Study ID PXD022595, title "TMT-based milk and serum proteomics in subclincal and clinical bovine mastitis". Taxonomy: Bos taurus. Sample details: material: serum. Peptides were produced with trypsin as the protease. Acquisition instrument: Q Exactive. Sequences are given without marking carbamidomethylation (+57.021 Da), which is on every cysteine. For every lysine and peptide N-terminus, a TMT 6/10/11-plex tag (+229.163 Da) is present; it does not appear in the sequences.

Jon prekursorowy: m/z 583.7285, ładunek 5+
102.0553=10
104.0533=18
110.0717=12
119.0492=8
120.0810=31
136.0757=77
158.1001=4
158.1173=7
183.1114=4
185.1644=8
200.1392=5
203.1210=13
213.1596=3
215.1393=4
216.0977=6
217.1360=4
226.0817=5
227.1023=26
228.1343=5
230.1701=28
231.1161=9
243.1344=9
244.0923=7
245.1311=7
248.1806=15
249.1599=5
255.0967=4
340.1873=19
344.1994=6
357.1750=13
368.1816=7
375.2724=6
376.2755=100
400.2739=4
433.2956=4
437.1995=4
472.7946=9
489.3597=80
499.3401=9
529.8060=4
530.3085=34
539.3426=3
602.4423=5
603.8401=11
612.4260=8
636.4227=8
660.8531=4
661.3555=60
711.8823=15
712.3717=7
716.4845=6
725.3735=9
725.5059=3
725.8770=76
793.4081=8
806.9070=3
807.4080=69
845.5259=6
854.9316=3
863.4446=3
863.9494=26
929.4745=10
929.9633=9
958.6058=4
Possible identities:
1) KLEDDFDEYIMVIENIIK (99%)
Mods: only the fixed ones; Calculated mass: 2913.6018 Da; Precursor error: +1.5 ppm; Cleavages seen: 14 of 17; From protein: Complement C3 (C3, Q2UVX4); Residues: 1551-1568; Residues whose order the peaks leave open: K1-D4
Ions assigned: 376.28 y1, 489.36 y2, 136.08 imm Y, 725.88 b8^2, 807.41 b9^2, 661.36 b7^2, 530.31 b5^2, 120.08 imm F, 230.17 whole tag, 863.95 b10^2, 104.05 imm M, 357.18 int. IEN, 203.12 int. MV-28, 603.84 b6^2, 929.47 b11^2, 102.06 imm E, 472.79 b4^2, 231.12 int. MV, 243.13 int. LE, 185.16 int. VI-28, 244.09 int. EN, 245.13 int. IM, 716.48 y4, 845.53 y5, 344.20 int. IMV, 216.10 int. EN-28, 602.44 y3, 226.08 int. EN-18, 200.14 int. NI-28, 228.13 int. NI, 217.14 int. IM-28, 958.61 y6, 215.14 int. LE-28, 213.16 int. VI